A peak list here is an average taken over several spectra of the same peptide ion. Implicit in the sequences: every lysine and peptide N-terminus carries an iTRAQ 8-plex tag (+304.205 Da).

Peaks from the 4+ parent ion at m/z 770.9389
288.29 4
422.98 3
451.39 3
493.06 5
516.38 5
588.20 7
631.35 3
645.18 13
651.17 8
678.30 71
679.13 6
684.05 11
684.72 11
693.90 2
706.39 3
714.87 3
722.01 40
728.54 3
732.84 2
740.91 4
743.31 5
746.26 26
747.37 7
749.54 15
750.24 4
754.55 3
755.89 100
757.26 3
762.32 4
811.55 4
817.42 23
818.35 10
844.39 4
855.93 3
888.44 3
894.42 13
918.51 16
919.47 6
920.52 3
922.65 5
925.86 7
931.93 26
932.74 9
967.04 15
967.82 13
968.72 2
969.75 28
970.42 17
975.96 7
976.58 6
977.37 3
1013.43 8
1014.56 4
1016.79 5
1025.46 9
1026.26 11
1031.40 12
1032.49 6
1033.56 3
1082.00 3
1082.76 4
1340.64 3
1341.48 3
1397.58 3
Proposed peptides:
1. FTKPESIVPLETVLTADDDIIR, probability 0.99
Formula: C125[13C]14H230N32[15N]2O43
Theoretical neutral mass: 3079.7266 Da
Backbone bonds with an ion: 11 of 21
Protein match: Small ribosomal subunit protein bS6c (RPS6, Q8VY91)
Location: 174-195
Order not shown by the fragments: F1-P4, E5-I7, P9-T12, I21-R22
Peak assignments: 288.29 (y2), 631.35 (y5), 706.39 (b7^2), 746.26 (y6), 747.37 (y6 13C), 755.89 (b8^2), 817.42 (y7), 818.35 (y7 13C), 918.51 (y8), 919.47 (y8 13C), 967.04 (b12-H2O^2), 975.96 (b12^2), 1013.43 (y9-H2O), 1025.46 (b13^2), 1031.40 (y9), 1032.49 (y9 13C), 1082.76 (b4), 1340.64 (b19^2)

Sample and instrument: Origin (species): Arabidopsis thaliana. The spectra were recorded with CID fragmentation. Expect fragment mass errors of up to 0.5 m/z.